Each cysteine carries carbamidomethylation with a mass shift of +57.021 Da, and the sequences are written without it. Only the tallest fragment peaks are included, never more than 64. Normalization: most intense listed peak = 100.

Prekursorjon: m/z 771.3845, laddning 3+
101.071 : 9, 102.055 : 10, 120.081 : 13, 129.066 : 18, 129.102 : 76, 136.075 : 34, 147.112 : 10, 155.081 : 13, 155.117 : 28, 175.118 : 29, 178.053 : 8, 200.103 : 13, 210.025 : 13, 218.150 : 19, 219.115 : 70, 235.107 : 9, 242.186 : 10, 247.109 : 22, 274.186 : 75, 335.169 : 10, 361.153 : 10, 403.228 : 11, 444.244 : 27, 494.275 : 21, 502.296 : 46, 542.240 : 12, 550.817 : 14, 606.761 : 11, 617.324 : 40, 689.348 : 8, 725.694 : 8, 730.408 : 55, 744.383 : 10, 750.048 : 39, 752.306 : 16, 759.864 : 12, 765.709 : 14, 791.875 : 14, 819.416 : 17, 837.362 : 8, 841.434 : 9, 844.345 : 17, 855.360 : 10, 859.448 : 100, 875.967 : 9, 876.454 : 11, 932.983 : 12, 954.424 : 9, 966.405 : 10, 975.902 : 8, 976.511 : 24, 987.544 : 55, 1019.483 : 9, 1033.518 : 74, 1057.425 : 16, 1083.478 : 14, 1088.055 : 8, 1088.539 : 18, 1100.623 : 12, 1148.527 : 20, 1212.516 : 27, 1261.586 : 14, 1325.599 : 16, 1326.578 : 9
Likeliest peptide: unidentified
Neutral mass: 2311.132 Da

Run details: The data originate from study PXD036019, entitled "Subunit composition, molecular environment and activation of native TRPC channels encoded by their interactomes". Species listed for the study: Mus musculus and Rattus norvegicus. Experimental condition: material: brain plasma membrane-enriched fraction; genotype: TRPC1 knockout; treatment: affinity purification with anti-TRPC1 antibodies (1A+1B); extract: solubilised in ComplexioLyte CL-91. Protease used: trypsin.